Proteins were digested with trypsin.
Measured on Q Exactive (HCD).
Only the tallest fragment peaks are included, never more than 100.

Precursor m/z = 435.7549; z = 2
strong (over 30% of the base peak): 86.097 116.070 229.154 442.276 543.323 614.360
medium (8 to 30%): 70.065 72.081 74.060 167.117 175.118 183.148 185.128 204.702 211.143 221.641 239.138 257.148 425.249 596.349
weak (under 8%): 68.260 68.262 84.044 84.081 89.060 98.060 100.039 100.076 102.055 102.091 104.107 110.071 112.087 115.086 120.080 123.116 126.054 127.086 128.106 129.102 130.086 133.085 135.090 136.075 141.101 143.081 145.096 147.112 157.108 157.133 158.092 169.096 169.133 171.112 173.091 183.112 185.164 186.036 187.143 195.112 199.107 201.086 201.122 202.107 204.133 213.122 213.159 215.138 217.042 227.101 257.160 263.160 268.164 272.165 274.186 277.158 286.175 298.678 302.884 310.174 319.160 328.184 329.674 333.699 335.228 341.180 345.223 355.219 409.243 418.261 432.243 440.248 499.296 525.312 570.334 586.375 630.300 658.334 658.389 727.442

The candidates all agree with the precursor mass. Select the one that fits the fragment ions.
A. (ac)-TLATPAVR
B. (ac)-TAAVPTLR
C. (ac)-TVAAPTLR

Answer A: (ac)-TLATPAVR.

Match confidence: fairly confident, 85%
Fragment assignments:
229.15  a2
614.36  y6
442.28  y4
116.07  a1
86.10  immonium L/I
543.32  y5
175.12  y1
257.15  b2
239.14  b2-H2O
70.07  immonium P
72.08  immonium V
185.13  int. LA
74.06  immonium T
596.35  y6-H2O
425.25  y4-NH3
221.64  y4²⁺
727.44  y7
169.10  int. PA
173.09  int. AT
328.18  b3
157.13  int. LA-CO
268.16  int. PAV
298.68  y6-H2O²⁺
345.22  y3
310.17  b3-H2O
257.16  y2-NH3
355.22  y7-H2O²⁺
171.11  int. AV
158.09  y1-NH3
263.16  y5-H2O²⁺
272.17  y5²⁺
341.18  int. ATPA
141.10  int. PA-CO
199.11  int. TP
274.19  y2
286.18  int. LAT
112.09  immonium R-NH3
525.31  y5-H2O
145.10  int. AT-CO
157.11  y1-H2O